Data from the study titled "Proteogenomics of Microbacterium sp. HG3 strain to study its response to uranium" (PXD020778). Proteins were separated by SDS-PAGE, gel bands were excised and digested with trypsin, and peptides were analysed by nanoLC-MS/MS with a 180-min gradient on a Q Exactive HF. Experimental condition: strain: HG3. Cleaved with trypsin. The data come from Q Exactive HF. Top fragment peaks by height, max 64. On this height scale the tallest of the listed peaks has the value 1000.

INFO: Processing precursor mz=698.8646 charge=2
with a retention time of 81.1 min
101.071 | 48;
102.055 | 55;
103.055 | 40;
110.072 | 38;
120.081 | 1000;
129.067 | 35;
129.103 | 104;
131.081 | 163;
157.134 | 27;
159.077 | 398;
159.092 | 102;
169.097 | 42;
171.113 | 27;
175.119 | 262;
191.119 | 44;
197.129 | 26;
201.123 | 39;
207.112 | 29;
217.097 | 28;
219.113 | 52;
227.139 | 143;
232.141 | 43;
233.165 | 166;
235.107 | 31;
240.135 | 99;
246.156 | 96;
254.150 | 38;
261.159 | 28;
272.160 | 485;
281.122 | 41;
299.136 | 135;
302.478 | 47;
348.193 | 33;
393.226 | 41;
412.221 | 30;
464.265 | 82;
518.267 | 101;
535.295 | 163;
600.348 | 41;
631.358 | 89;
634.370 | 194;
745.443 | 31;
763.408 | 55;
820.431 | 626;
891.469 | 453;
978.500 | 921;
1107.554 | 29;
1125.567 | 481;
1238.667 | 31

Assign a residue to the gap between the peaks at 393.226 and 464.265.
Here the gap is 71.039, a match for alanine (A) with its residue mass of 71.037.

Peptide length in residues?
Peptide length = 14 residues.

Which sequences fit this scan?
SALFSAGEVAAFAR
Est. probability: 99%
Could also be: -

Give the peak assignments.
* 101.071 = int. AG-CO
* 102.055 = E immonium
* 120.081 = F immonium
* 129.067 = int. AG
* 131.081 = a(2)+
* 159.077 = b(2)+
* 171.113 = int. VA
* 175.119 = y(1)+
* 191.119 = int. AF-CO
* 207.112 = int. FS-CO
* 217.097 = int. FS-H2O
* 219.113 = int. AF
* 233.165 = int. LF-CO
* 235.107 = int. FS
* 246.156 = y(2)+
* 254.150 = b(3)-H2O+
* 261.159 = int. LF
* 272.160 = b(3)+
* 348.193 = int. LFS
* 393.226 = y(3)+
* 464.265 = y(4)+
* 518.267 = y(5)-NH3+
* 535.295 = y(5)+
* 634.370 = y(6)+
* 763.408 = y(7)+
* 820.431 = y(8)+
* 891.469 = y(9)+
* 978.500 = y(10)+
* 1107.554 = y(11)-H2O+
* 1125.567 = y(11)+
* 1238.667 = y(12)+

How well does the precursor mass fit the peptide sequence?
Theoretical m/z 698.8646; mass error 0.0 ppm.